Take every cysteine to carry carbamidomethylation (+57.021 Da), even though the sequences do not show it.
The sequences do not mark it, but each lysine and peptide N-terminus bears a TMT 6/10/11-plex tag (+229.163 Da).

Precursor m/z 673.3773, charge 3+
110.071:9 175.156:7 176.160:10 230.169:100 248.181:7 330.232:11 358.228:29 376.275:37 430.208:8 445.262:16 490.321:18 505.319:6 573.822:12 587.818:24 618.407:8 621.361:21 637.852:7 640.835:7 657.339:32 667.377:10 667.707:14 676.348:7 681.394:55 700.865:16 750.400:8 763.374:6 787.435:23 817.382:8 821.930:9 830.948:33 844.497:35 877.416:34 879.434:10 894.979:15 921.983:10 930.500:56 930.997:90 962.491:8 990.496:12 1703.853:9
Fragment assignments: cleaved tag = 230.169 | y7^2 = 681.394 | y1 = 376.275 | y5 = 844.497 | y10^2 = 830.948 | b4 = 657.339 | b1 = 358.228 | b6^2 = 587.818 | y9^2 = 787.435 | b2 = 445.262 | b8^2 = 700.865 | precursor-NH3^3 = 667.707 | a1 = 330.232 | precursor-H2O^3 = 667.377 | b10^2 = 821.930 | y3 = 618.407 | y2 = 505.319
Possible identities:
- QSPDCKPEIEK: secure
Modified residues: only the fixed ones
Molecular formula: C79[13C]12H151N18[15N]3O27S
Share of listed intensity explained: 54%
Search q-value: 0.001
Organism: Gallus gallus
Further peaks fit a co-eluting peptide: TSSGGGSGGLM[Oxidation]EEMNK [z=3] - y2 = 490.321 | y3 = 621.361 | b6 = 676.348 | y4 = 750.400 | b7 = 763.374 | b9 = 877.416

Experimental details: The sample was sourced from Gallus gallus. Sample details: strain: specific-pathogen-free chicken; material: bursa of Fabricius; fraction: 8. Proteins were subjected to digestion with trypsin. Instrument and fragmentation method: Q Exactive Plus, HCD.